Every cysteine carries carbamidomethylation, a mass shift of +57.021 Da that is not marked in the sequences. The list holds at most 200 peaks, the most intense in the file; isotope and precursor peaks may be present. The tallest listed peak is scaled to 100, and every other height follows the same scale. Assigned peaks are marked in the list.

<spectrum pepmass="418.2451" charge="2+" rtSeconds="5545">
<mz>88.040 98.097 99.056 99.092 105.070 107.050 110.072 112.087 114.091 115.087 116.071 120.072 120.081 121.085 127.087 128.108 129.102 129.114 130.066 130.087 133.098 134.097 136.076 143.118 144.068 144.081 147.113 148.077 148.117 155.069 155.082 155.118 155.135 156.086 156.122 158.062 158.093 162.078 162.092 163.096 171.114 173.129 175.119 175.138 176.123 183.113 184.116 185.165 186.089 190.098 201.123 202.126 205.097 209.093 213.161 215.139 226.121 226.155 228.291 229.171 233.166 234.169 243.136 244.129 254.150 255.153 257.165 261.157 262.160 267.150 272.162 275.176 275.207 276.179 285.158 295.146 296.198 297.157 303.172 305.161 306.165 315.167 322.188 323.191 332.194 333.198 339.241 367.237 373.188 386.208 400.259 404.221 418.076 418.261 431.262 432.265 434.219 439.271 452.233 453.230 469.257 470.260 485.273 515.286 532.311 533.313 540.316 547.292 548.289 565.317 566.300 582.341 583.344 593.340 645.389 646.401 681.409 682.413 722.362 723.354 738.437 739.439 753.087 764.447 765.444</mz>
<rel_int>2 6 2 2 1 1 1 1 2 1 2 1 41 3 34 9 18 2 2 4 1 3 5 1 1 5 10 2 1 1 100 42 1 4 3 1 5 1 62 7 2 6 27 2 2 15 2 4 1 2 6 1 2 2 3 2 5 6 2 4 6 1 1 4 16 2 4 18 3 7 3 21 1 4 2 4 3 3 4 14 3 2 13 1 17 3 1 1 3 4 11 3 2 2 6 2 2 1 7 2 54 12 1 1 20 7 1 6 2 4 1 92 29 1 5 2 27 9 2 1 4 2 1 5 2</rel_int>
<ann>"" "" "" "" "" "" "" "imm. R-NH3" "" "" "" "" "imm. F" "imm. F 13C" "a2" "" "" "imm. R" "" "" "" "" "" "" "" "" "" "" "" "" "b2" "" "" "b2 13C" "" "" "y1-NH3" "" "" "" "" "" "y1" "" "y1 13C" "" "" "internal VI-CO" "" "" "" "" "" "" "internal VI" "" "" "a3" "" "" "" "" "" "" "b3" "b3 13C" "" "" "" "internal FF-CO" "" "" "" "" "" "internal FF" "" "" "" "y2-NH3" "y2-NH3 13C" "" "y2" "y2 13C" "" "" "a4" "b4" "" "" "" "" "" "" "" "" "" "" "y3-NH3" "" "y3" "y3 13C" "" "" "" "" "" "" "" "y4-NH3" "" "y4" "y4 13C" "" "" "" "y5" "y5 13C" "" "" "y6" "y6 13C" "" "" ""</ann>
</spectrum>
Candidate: (+26.02)-AGVIFFR, 0.80
Precursor neutral mass: 834.476 Da

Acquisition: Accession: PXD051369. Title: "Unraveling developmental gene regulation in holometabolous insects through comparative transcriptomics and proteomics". The sample under study is from Bombyx mori. Digestion: trypsin. Acquisition: HCD on Orbitrap Exploris 480.